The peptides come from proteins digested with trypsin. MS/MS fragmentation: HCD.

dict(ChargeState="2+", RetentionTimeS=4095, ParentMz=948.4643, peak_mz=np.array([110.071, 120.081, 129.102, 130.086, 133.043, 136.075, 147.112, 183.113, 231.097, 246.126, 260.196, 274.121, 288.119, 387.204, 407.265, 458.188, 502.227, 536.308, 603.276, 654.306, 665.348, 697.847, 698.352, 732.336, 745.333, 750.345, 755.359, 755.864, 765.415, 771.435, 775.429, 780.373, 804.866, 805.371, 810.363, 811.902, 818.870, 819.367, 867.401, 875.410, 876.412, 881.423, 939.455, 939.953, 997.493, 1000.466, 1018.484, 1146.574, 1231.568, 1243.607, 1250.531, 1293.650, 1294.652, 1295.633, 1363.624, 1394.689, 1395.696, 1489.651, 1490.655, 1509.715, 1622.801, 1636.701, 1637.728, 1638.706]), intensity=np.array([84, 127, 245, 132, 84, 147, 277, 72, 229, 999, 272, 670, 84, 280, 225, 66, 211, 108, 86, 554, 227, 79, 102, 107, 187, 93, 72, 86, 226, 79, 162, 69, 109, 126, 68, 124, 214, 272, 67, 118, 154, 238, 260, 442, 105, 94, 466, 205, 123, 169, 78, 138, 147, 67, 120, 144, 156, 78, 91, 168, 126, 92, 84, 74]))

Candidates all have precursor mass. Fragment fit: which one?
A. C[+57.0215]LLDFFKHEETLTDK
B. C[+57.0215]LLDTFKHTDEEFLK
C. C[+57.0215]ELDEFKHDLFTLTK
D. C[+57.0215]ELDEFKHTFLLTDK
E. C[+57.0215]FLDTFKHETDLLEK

Answer: B (C[+57.0215]LLDTFKHTDEEFLK). Ion matches (b and y): 11 for A, 26 for B, 2 for C, 2 for D and 2 for E.

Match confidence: very strong, 99%
Annotated peaks: 246.126 (a2) | 274.121 (b2) | 1018.484 (y8) | 939.953 (parent-NH3++) | 387.204 (b3) | 147.112 (y1) | 260.196 (y2) | 819.367 (b13++ 13C) | 939.455 (parent-H2O++) | 129.102 (y1-H2O) | 881.423 (y7) | 665.348 (y5) | 407.265 (y3) | 818.870 (b13++) | 502.227 (b4) | 1146.574 (y9) | 745.333 (b12++) | 1509.715 (y12) | 1395.696 (y11 13C) | 1294.652 (y10 13C) | 1394.689 (y11) | 1293.650 (y10) | 130.086 (y1-NH3) | 120.081 (immonium F) | 1622.801 (y13) | 811.902 (y13++) | 1231.568 (b10) | 875.410 (b14++) | 536.308 (y4) | 732.336 (b6-H2O) | 997.493 (b8-H2O) | 698.352 (y11++ 13C) | 1000.466 (y8-H2O) | 750.345 (b6) | 1490.655 (b12 13C) | 603.276 (b5) | 755.864 (y12++ 13C) | 110.071 (immonium H) | 133.043 (a1) | 697.847 (y11++) | 1489.651 (b12) | 755.359 (y12++) | 780.373 (y6) | 810.363 (b13-NH3++)